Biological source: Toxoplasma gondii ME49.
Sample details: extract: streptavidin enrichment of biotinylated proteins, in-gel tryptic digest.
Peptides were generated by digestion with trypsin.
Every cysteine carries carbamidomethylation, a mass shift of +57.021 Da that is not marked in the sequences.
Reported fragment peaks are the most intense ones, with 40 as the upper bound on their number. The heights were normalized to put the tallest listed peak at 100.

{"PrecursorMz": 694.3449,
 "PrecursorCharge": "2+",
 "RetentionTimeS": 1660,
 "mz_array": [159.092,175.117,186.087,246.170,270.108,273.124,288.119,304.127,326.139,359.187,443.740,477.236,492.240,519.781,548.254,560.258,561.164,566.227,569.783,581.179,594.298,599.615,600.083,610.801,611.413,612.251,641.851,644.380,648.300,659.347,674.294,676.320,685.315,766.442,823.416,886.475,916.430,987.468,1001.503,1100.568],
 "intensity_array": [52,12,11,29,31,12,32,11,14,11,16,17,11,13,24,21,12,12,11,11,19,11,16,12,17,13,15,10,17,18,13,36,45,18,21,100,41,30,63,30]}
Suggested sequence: ASEVDPLQASSQR - fairly high, 90%
PTMs: none
Formula: C56H94N18O23
Calculated monoisotopic mass: 1386.6739 Da
Precursor error: +1.0 ppm
Intensity explained: 33%
Cleavages seen: 5 of 12
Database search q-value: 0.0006
Protein match: Phosducin, putative (TGME49_246100, A0A125YW87)
Taxon: Toxoplasma gondii
Measured neutral mass: 1386.675 Da
Order taken from the database: A1-E3, P6-A9, S10-Q12
Peak identities:
- y1, 175.117
- y4, 477.236
- y8, 886.475
- y8^2, 443.740
- y9, 1001.503
- y10, 1100.568
- b3, 288.119
- b3-H2O, 270.108